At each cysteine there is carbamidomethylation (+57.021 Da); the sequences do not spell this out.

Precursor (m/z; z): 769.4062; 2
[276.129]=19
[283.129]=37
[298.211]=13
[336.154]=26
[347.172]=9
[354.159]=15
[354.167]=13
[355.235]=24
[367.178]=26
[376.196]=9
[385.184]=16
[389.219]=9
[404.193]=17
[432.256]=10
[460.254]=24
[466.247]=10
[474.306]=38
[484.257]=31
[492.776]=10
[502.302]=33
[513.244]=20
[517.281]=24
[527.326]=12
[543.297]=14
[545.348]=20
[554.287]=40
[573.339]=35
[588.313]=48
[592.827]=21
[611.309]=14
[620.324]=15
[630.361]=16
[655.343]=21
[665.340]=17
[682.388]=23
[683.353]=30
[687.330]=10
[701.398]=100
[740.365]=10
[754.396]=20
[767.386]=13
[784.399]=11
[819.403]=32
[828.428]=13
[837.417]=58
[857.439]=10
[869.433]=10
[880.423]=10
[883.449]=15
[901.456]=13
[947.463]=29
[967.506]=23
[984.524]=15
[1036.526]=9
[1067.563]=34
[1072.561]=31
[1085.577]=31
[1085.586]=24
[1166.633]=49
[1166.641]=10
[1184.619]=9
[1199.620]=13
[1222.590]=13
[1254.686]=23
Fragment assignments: 283.129 y2 +TY; 354.167 y3 +A; 554.287 y5 +TV; 740.365 y6 +W; 837.417 y7 +P; 1036.526 y10 +AGA; 298.211 b3 +ALI; 355.235 b4 +G; 502.302 b5 +F; 573.339 b6 +A; 630.361 b7 +G; 701.398 b8 +A; 984.524 b10 +PW; 1085.577 b11 +T; 336.154 y3-H2O; 819.403 y7-H2O; 947.463 y9-H2O; 1222.590 y12-H2O; 1067.563 b11-H2O; 1166.633 b12-H2O; 474.306 a5; 545.348 a6; 347.172 int(FAGA); 389.219 int(IGFA); 484.257 int(PWTV)
Best match: ALIGFAGAPWTVATY (99%)
Modifications: none
Error: +0.1 ppm
Share of listed intensity explained: 52%
Bonds covered: 11 of 14
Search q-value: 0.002
Protein match: Uroporphyrinogen decarboxylase (hemE, B8GW41)
Location: 143-157
Species: Caulobacter vibrioides
Observed mass: 1536.798 Da
Termini: one end was not made by the enzyme
Order not fixed by the main ion series: A1-I3, T14-Y15

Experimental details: Origin (species): Caulobacter vibrioides NA1000. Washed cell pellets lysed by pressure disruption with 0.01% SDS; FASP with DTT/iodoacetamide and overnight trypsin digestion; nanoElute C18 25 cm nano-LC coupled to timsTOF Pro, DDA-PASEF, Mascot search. The sample: strain: NA1000; material: whole cells. The protease here was trypsin. Acquired on timsTOF Pro.